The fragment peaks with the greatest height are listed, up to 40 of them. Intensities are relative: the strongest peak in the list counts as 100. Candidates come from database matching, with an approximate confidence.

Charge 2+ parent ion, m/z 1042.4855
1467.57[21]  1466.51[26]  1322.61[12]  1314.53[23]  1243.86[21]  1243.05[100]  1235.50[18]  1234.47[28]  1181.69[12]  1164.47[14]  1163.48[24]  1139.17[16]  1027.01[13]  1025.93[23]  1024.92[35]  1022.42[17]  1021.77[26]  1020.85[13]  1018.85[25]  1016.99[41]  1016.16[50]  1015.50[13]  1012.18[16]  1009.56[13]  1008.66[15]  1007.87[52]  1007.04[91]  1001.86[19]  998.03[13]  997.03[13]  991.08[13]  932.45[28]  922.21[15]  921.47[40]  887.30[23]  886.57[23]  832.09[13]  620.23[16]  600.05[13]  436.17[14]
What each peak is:
  436.17 y4
  600.05 b5-H2O
  620.23 y6
  832.09 b7-H2O or y16-H2O 2+
  921.47 b8
  1163.48 y11
  1164.47 y11 iso1
  1234.47 y12
  1235.50 y12 iso1
  1466.51 y14
  1467.57 y14 iso1
Peptide: [+57.0215]-ADC[+57.0215]TITMADSDLLALMTGK
Probability correct: 30%
Next best: AD[+57.0215]C[+57.0215]TITMADSDLLALMTGK [5%]
Neutral mass: 2082.956 Da

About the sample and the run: Conditions of this sample: material: liver. Enzyme: trypsin. Fragmentation mode: CID. Fragments were measured at unit resolution, so match them within 0.5 m/z.